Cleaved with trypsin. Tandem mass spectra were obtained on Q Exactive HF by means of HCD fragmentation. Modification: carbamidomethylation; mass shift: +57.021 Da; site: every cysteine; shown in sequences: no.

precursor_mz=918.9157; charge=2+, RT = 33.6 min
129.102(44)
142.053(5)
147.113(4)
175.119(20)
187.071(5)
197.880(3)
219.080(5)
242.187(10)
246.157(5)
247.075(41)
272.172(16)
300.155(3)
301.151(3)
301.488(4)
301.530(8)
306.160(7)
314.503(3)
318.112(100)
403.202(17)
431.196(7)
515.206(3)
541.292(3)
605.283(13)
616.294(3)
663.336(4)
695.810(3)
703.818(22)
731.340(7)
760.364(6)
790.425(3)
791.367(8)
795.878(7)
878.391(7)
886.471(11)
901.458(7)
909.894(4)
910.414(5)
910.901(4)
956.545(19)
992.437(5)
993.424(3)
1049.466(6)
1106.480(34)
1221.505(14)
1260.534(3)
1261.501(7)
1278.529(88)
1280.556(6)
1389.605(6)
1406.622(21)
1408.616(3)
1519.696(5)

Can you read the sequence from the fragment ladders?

In neutral form, the 2+ precursor at m/z 918.9157 has a mass of 1835.817 Da.

The y-ion series, read from the C-terminus, with a start of 19.018 (water plus a proton):
y1 175.119: +156.101 = R
y2 306.160: +131.041 = M
y(n) 605.283: +299.123 = a gap, not read here
y(n) 791.367: +186.084 = W
y(n) 878.391: +87.024 = S
y(n) 992.437: +114.046 = N
y(n) 1049.466: +57.029 = G
y(n) 1106.480: +57.014 = G
y(n) 1221.505: +115.025 = D
y(n) 1278.529: +57.024 = G
y(n) 1406.622: +128.093 = K
y(n) 1519.696: +113.074 = L/I
Spacing between the final y ion and MH+: 317.13 = a gap that could be M + W

In the b series, reading runs from the N-terminus and begins at a proton (1.007):
b2 247.075: +246.068 = a gap that could be D + M
b3 318.112: +71.037 = A
b4 431.196: +113.084 = L/I
b(n) 731.340: +300.144 = a gap, not read here

Partial sequence: <gap 246.068>ALKGDGGNSW<gap 299.123>MR. L stands for leucine or isoleucine, which have the same mass.

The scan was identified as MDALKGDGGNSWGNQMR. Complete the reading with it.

The gap of 246.068 is MD, calculated 246.067.
The gap of 299.123 is GNQ, calculated 299.123.
Its calculated mass is 1835.804 Da, and the precursor gives 1835.817.

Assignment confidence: 99%
Ions assigned: 175.119 -> y1, 187.071 -> internal-DA, 219.080 -> a2, 242.187 -> internal-LK, 247.075 -> b2, 300.155 -> internal-DAL, 301.151 -> internal-KGD, 306.160 -> y2, 318.112 -> b3, 403.202 -> a4, 431.196 -> b4, 605.283 -> y5, 703.818 -> y13++, 731.340 -> b7, 760.364 -> y14++, 791.367 -> y6, 795.878 -> y15++, 878.391 -> y7, 992.437 -> y8, 1049.466 -> y9, 1106.480 -> y10, 1221.505 -> y11, 1261.501 -> y12-NH3, 1278.529 -> y12, 1389.605 -> y13-NH3, 1406.622 -> y13, 1519.696 -> y14